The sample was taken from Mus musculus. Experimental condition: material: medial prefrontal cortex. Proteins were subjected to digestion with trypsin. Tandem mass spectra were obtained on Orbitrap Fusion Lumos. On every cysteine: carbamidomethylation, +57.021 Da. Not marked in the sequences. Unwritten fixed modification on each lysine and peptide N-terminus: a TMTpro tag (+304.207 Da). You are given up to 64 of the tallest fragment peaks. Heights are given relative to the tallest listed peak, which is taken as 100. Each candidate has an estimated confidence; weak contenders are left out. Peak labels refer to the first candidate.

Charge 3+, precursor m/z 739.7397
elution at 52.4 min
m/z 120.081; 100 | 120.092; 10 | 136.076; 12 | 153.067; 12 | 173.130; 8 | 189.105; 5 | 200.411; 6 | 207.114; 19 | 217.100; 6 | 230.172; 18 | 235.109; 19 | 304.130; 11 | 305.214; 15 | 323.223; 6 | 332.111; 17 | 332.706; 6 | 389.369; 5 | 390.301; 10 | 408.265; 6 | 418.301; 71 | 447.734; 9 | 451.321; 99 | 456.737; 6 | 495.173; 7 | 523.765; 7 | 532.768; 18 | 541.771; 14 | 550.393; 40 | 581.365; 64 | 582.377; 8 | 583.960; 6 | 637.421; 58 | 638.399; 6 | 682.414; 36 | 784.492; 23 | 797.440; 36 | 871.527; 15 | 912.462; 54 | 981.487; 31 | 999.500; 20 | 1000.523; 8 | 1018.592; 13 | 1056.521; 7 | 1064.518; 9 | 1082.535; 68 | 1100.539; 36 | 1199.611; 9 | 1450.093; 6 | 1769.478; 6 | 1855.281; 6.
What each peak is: y1 +K = 451.32; y2 +V = 550.39; y3 +S = 637.42; y4 +F = 784.49; y5 +S = 871.53; y6 +F = 1018.59; b1 +I = 418.30; b2 +Y = 581.37; b3 +T = 682.41; b4 +D = 797.44; b5 +D = 912.46; b6 +S = 999.50; b7 +T = 1100.54; b8 +V = 1199.61; b6-H2O = 981.49; b7-H2O = 1082.54; a1 = 390.30; internal FS-CO = 207.11; internal FS-H2O = 217.10; internal FS = 235.11; internal TDD = 332.11; internal YTDD = 495.17; imm(F) = 120.08; imm(Y) = 136.08; intact tag = 305.21
Matches: {"IYTDDSTVFSFSVK": 0.99}
Modifications: only the fixed ones | Calculated mass: 2216.1862 Da | Error: +5.0 ppm | Cleavages seen: 13 of 13 | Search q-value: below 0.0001 | Organism: Mus musculus | Neutral mass: 2216.197 Da | Order not fixed by the main ion series: none